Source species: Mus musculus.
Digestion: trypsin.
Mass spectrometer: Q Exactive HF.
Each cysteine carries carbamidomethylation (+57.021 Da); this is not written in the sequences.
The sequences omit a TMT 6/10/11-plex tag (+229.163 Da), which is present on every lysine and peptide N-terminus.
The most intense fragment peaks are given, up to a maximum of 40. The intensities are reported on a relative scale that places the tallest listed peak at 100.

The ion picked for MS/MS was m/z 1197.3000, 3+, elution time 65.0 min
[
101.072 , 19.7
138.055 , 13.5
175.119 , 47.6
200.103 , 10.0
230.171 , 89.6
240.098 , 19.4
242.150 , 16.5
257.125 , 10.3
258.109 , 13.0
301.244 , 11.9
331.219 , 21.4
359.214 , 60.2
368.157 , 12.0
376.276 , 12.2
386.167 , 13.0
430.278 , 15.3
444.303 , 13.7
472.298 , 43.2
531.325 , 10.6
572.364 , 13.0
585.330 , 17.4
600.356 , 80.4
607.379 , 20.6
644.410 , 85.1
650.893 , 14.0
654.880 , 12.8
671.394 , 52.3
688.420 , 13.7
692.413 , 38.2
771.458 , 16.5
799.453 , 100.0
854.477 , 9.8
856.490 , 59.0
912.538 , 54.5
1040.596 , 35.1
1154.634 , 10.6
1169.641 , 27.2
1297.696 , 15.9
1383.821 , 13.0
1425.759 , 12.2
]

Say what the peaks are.
- 799.453: b5
- 230.171: cleaved tag
- 644.410: y6
- 600.356: b3
- 359.214: b1
- 856.490: y8
- 912.538: b6
- 671.394: b4
- 175.119: y1
- 472.298: b2
- 1040.596: b7
- 1169.641: b8
- 331.219: a1
- 607.379: y9^2
- 101.072: imm Q
- 240.098: int. QE-H2O
- 242.150: int. LQ
- 771.458: a5
- 1297.696: b9
- 430.278: y4
- 650.893: y10^2
- 444.303: a2
- 386.167: int. QEQ
- 258.109: int. QE
- 572.364: a3
- 1383.821: y11-CH4SO
- 1425.759: b10
- 368.157: int. QEQ-H2O
- 531.325: y5
- 257.125: int. QQ
- 200.103: int. QA

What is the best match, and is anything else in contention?
ELQAQLQEQQVQVEM(ox)DM(ox)SKPDLTAALR
Estimated probability: 99%

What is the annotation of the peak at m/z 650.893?
The peak at m/z 650.893 is assigned to y10^2, which represents the last 10 residues (SKPDLTAALR), charge 2+.